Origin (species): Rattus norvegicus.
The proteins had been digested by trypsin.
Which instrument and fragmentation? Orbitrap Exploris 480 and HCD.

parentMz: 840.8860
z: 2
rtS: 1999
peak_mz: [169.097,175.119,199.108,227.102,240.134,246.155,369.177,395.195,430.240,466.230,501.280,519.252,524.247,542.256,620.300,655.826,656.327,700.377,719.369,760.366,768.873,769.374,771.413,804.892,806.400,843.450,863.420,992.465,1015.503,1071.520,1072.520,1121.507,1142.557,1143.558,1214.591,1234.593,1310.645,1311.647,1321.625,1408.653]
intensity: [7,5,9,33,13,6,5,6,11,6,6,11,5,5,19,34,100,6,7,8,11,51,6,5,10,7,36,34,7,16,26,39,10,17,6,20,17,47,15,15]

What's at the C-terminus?
Arginine, i.e. R.

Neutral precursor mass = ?
The expression (m/z − 1.00728) × 2 evaluates to 1679.757 Da.

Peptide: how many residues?
It has 17 residues.

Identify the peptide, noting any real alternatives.
GSQSSLEEGSVTGSEAR [very high]

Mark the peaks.
175.119: y1, 246.155: y2, 519.252: y5, 620.300: y6, 719.369: y7, 806.400: y8, 863.420: y9, 992.465: y10, 1121.507: y11, 1234.593: y12, 1321.625: y13, 1408.653: y14, 395.195: y8-NH3++, 542.256: b6-H2O

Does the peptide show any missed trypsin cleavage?
There are none.

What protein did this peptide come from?
ATP-binding cassette sub-family G member 5 (Abcg5, Q99PE7), residues 20 to 36.

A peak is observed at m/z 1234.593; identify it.
The ion observed at m/z 1234.593 is y12. It represents the last 12 residues (LEEGSVTGSEAR), charge 1+.